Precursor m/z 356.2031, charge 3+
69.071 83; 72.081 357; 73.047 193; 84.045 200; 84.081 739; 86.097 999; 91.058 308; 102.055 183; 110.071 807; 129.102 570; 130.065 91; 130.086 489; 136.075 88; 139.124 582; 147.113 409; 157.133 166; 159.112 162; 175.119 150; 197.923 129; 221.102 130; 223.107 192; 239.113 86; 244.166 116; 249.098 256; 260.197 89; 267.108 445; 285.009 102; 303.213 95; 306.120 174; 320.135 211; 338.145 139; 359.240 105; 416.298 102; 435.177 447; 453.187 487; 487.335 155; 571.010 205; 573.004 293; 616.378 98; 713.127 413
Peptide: EHALEAIRK
Match probability: 0.99
Share of listed intensity explained: 54%
Observed mass: 1065.587 Da
Order not shown by the fragments: E1-H2
Peak labels:
- y1, 147.11
- y2, 303.21
- y3, 416.30
- y4, 487.34
- y5, 616.38
- b2, 267.11
- b3, 338.15
- y1-H2O, 129.10
- y1-NH3, 130.09
- b2-H2O, 249.10
- b3-H2O, 320.14
- a1, 102.06
- a2, 239.11
- imm E-H2O, 84.05
- imm K-NH3, 84.08
- imm L/I, 86.10
- imm H, 110.07

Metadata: In terms of species, the sample is from Schistosoma mansoni. Conditions of this sample: material: esophageal fragment of adult worm; time: adult, 45 days after mouse infection. The digestion used trypsin. Data were collected on Q Exactive HF.